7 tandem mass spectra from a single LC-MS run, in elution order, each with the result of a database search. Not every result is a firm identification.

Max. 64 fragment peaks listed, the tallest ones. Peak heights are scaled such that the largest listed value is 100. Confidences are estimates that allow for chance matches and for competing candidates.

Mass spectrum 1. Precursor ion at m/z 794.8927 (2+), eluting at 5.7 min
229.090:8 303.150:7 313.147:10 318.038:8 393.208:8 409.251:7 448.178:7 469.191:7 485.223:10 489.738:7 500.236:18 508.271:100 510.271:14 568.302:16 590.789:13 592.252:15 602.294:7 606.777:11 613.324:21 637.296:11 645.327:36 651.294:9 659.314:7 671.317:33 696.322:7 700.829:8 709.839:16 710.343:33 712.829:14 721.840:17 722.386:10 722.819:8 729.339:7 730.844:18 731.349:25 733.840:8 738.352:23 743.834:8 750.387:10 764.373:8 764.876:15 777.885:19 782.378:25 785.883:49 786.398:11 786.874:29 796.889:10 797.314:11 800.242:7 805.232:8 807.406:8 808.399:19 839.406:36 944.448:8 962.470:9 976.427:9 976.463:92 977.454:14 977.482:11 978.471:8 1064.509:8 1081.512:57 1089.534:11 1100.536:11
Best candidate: IGTNNIHGHHPYTK (99%)
Backbone bonds with an ion: 12 of 13 | Termini: one end was not made by the enzyme
Fragment ions:
508.271  y4
645.327  y5 +H
782.378  y6 +H
839.406  y7 +G
976.463  y8 +H
1089.534  y9 +I
602.294  y10(2+) +N
659.314  y11(2+) +N
709.839  y12(2+) +T
738.352  y13(2+) +G
500.236  b5
613.324  b6 +I
750.387  b7 +H
807.406  b8 +G
944.448  b9 +H
1081.512  b10 +H
671.317  b12(2+) +PY
721.840  b13(2+) +T
393.208  y3-H2O
764.373  y6-H2O
700.829  y12-H2O(2+)
729.339  y13-H2O(2+)
712.829  b13-H2O(2+)
722.386  a7
785.883  p-H2O(2+)
229.090  int. NN

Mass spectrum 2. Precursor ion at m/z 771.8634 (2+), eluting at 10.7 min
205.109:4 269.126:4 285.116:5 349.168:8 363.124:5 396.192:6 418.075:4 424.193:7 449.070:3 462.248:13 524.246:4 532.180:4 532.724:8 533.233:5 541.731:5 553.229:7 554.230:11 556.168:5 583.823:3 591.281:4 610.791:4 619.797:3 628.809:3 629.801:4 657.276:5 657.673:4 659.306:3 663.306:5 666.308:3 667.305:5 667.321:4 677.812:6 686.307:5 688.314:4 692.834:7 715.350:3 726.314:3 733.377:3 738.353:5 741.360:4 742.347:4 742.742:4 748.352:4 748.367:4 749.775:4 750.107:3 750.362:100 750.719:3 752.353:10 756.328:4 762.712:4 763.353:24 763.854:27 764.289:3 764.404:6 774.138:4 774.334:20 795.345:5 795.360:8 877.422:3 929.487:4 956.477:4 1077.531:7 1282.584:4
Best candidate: ASQHELEK(+43.01)DLSDK (85%)
Backbone bonds with an ion: 8 of 12
Fragment ions:
349.168  y3 +SDK
462.248  y4 +L
748.367  y6 +K(+43.01)D
877.422  y7 +E
628.809  y10(2+) +HEL
692.834  y11(2+) +Q
424.193  b4
553.229  b5 +E
666.308  b6 +L
795.360  b7 +E
619.797  y10-H2O(2+)
269.126  b3-H2O
532.724  b9-NH3(2+)
763.353  p-NH3(2+)
763.854  p-NH3(2+)+i

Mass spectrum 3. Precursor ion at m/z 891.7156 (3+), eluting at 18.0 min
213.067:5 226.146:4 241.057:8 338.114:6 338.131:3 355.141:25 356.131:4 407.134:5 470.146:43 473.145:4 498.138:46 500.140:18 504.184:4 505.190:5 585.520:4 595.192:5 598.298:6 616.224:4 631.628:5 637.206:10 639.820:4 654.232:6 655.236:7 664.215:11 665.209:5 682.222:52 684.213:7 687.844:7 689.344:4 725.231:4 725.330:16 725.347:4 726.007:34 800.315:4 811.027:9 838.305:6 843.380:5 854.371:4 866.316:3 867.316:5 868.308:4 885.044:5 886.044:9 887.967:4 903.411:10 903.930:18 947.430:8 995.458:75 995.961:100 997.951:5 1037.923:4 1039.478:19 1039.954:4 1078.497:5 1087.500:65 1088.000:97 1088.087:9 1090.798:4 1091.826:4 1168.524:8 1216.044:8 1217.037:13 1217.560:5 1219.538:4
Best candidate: C(+39.99)PPC(+57.02)PSPSPSSC(+57.02)PPKPC(+57.02)AKPC(+57.02)PPK (30%)
Fragment ions:
598.298  y5
1168.524  y21(2+)
1217.037  y22(2+) +P
241.057  b2 +C(+39.99)P
338.114  b3 +P
498.138  b4 +C(+57.02)
595.192  b5 +P
682.222  b6 +S
866.316  b8 +PS
664.215  b6-H2O
213.067  a2
470.146  a4
654.232  a6
886.044  p-NH3(3+)

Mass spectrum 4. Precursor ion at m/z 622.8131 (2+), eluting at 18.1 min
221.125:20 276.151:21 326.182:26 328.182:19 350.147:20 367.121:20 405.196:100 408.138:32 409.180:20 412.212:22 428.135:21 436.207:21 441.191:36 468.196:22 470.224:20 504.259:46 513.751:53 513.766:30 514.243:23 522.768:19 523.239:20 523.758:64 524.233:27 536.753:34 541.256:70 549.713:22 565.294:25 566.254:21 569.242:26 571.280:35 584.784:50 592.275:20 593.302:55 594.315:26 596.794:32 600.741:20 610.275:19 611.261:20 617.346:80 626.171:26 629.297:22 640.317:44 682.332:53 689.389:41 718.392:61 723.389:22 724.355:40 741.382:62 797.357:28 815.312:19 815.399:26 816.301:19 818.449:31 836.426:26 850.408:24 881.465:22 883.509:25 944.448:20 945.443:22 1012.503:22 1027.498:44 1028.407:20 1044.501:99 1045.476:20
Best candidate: SLQTD(-18.01)TIVEEK (70%); else SLQT(-18.01)DTIVEEK (15%)
Positional isomers that this scan does not fully resolve.
Fragment ions (best match):
276.151  y2 +EK
405.196  y3 +E
504.259  y4 +V
617.346  y5 +I
718.392  y6 +T
815.399  y7 +D(-18.01)
1044.501  y9 +QT
522.768  y9(2+)
741.382  b7
1027.498  y9-NH3
513.766  y9-H2O(2+)
514.243  y9-NH3(2+)
412.212  b4-H2O
610.275  b6-H2O
611.261  b6-NH3
724.355  b7-NH3

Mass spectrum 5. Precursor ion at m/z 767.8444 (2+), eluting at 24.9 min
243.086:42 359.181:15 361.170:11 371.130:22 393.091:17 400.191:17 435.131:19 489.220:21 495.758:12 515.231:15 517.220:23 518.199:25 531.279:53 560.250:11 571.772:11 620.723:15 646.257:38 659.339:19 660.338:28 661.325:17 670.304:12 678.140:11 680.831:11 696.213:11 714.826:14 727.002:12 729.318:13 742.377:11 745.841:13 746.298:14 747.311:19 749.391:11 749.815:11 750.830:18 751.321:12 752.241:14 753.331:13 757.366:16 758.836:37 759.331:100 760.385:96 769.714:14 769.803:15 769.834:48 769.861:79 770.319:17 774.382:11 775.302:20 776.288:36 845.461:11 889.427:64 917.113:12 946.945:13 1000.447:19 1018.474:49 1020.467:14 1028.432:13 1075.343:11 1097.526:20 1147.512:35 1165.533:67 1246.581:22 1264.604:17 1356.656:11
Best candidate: not identified

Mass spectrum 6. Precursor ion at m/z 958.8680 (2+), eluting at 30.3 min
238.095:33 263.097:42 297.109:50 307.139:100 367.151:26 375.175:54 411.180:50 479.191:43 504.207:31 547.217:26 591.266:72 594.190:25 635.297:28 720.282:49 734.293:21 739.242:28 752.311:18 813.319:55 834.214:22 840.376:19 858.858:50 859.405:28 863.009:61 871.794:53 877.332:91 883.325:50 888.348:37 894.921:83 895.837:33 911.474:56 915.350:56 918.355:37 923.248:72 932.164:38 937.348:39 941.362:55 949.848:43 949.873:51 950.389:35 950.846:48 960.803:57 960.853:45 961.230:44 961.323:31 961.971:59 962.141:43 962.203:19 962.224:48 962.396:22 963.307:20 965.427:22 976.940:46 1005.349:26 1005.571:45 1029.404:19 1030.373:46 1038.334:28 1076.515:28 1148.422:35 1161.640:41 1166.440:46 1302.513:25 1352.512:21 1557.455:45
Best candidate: YEGQSWHDYC(+57.02)FHC(+57.02)K (99%)
Backbone bonds with an ion: 7 of 13 | Termini: one end was not made by the enzyme
Fragment ions:
307.139  y2 +C(+57.02)K
591.266  y4 +FH
1352.512  y9
720.282  y10(2+) +S
877.332  y13(2+) +EGQ
888.348  b7
1166.440  b9 +DY
547.217  b5-H2O
1148.422  b9-H2O
949.873  p-H2O(2+)

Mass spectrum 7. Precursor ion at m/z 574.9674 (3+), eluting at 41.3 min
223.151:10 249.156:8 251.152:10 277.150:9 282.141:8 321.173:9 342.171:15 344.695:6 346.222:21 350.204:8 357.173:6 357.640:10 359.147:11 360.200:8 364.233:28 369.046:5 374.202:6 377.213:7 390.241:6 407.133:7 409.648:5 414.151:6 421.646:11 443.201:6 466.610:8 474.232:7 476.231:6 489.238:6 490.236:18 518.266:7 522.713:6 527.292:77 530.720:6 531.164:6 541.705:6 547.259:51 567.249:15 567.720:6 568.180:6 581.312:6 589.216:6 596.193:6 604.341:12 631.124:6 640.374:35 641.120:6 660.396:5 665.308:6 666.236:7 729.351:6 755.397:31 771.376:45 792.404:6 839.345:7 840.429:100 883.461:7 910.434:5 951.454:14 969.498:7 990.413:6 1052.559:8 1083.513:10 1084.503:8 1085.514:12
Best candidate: HIIYIDQPT(-18.01)LGMPSR (85%)
Backbone bonds with an ion: 8 of 14
Fragment ions:
490.236  y4
547.259  y5 +G
840.429  y8 +PT(-18.01)L
1083.513  y10 +DQ
251.152  b2 +HI
364.233  b3 +I
527.292  b4 +Y
640.374  b5 +I
755.397  b6 +D
883.461  b7 +Q
342.171  y3-NH3
951.454  y9-NH3
476.231  y9-NH3(2+)
346.222  b3-H2O
223.151  a2
249.156  int. IY-CO
277.150  int. IY
357.173  int. IDQ

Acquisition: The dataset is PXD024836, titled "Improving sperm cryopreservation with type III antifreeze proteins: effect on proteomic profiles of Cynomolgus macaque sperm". Recorded for this sample: organism: Macaca fascicularis; material: sperm. Proteolysis: trypsin. The instrument was timsTOF Pro.